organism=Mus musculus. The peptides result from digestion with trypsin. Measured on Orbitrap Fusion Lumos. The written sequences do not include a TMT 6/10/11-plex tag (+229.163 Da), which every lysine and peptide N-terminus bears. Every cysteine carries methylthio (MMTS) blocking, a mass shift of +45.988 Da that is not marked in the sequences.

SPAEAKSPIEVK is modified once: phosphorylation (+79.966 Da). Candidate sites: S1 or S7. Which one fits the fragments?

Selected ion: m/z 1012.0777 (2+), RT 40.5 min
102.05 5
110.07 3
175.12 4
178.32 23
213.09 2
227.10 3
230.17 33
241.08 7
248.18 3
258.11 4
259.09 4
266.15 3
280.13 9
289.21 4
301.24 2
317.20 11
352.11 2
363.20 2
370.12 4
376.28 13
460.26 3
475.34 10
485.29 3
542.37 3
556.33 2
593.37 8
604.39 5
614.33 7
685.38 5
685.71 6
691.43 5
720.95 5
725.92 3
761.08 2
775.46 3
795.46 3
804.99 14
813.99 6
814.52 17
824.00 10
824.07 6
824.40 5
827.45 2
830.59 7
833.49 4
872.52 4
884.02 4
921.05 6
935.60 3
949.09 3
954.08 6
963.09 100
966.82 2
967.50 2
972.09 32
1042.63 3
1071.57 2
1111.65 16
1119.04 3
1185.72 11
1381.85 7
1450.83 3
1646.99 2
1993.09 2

It sits on S7: SPAEAKS[Phospho]PIEVK. Placement on S7 fits b1 at 317.20, b4 at 614.33 and b5 at 685.38; placement on S1 does not.

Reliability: very strong
Fragment assignments:
102.05 Imm-E
230.17 whole tag
289.21 a1
317.20 b1
376.28 y1
475.34 y2
485.29 b3
556.33 b7-98^2+
604.39 y3
614.33 b4
685.38 b5
720.95 y9-98^2+
725.92 b10-98^2+
804.99 y11-98^2+
814.52 y5
963.09 precursor-98^2+
1042.63 b6
1111.65 b7-98
1450.83 b10-98